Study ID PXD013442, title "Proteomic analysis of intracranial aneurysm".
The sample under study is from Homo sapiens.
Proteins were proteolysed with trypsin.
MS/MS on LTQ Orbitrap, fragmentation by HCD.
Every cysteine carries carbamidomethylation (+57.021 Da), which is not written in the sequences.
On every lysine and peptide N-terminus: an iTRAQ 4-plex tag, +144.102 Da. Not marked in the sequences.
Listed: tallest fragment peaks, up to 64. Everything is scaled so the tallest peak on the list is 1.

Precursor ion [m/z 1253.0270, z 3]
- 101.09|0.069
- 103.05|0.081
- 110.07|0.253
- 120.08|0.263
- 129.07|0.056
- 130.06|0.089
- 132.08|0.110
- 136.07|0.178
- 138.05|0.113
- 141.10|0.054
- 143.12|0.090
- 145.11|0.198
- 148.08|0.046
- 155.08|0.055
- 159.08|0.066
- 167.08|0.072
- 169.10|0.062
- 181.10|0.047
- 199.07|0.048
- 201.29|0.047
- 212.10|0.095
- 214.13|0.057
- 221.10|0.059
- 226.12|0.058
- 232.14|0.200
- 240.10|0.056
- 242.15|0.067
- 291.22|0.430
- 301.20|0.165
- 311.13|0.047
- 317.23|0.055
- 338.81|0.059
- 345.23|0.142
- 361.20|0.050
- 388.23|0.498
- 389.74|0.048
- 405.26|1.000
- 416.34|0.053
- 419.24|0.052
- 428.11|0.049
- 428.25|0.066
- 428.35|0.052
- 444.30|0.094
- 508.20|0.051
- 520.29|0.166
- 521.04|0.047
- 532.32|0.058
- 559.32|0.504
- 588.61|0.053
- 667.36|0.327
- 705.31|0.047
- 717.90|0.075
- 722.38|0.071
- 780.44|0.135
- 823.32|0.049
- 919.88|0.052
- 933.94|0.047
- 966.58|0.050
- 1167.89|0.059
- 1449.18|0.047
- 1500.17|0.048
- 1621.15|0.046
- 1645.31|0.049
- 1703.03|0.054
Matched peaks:
| m/z | ion |
|---|---|
| 110.07 | imm. H |
| 120.08 | imm. F |
| 136.07 | imm. Y |
| 212.10 | internal PN |
| 232.14 | b(1) |
| 242.15 | internal QL |
| 291.22 | y(1) |
| 317.23 | a(2) |
| 345.23 | b(2) |
| 388.23 | y(2)-NH3 |
| 405.26 | y(2) |
| 444.30 | b(3) |
| 520.29 | y(3) |
| 559.32 | b(4) |
| 667.36 | y(4) |
| 722.38 | b(5) |
| 780.44 | y(5) |
Assignment: SIVDYKPNLDLLEQQHQLIQEALIFDNK, probability 0.90
Elemental formula: C162[13C]9H274N41[15N]3O50
Calculated mass: 3756.0463 Da
Share of listed intensity explained: 60%
Cleavages seen: 10 of 27
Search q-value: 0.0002
Taxon: Homo sapiens
Neutral mass: 3756.059 Da
Order taken from the database: K6-L23